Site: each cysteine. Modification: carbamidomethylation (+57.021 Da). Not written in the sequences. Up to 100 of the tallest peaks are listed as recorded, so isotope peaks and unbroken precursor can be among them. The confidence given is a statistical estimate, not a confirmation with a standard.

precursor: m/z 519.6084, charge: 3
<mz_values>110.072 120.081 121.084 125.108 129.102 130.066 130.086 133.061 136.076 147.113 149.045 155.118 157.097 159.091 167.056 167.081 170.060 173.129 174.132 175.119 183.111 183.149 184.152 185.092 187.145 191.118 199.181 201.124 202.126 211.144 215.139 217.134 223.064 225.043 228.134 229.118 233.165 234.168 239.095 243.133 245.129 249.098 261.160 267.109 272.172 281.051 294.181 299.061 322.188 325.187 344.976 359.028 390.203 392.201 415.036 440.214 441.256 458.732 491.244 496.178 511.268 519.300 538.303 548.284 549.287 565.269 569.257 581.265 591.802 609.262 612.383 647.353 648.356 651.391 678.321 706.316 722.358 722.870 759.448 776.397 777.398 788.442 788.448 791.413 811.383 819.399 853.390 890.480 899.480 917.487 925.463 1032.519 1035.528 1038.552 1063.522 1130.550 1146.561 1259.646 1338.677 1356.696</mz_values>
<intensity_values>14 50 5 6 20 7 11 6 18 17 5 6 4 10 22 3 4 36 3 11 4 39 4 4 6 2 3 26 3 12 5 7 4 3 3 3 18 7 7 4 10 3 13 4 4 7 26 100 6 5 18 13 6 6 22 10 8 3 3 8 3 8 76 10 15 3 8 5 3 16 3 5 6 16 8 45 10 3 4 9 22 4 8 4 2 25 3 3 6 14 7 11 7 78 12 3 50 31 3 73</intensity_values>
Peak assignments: 147.113: y1, 294.181: y2, 441.256: y3, 538.303: y4, 651.391: y5, 788.448: y6, 917.487: y7, 1032.519: y8, 1146.561: y9, 1259.646: y10, 1356.696: y11, 722.358: y12^2+, 201.124: b2, 129.102: y1-H2O, 130.086: y1-NH3, 899.480: y7-H2O, 565.269: y9-NH3^2+, 1338.677: y11-H2O, 183.111: b2-H2O, 173.129: a2, 325.187: int. PIN, 440.214: int. PIND, 496.178: int. NDEH, 569.257: int. PINDE, 706.316: int. PINDEH, 110.072: imm. H, 120.081: imm. F, 121.084: imm. F 13C, 174.132: a2 13C, 202.126: b2 13C
Top candidate: LSPINDEHLPFFK (confident)
PTMs: none
Elemental formula: C74H109N17O20
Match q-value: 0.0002
Source protein: HECT-type E3 ubiquitin transferase (SMACR_06263, A0A8S8ZDN5)
Organism: Sordaria macrospora
Order not shown by the fragments: none

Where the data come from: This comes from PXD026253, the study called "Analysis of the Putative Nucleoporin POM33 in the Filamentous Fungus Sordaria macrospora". Sample organism: Sordaria macrospora. Experimental condition: material: mycelium; medium: biomalt maize medium (BMM), liquid; time: 3 days growth; extract: anti-TagRFP-T pulldown, in-gel tryptic digest. Proteins were digested with trypsin. What were the spectra measured on? Q Exactive HF. Charge deconvolution was applied to those fragments whose charge was readable.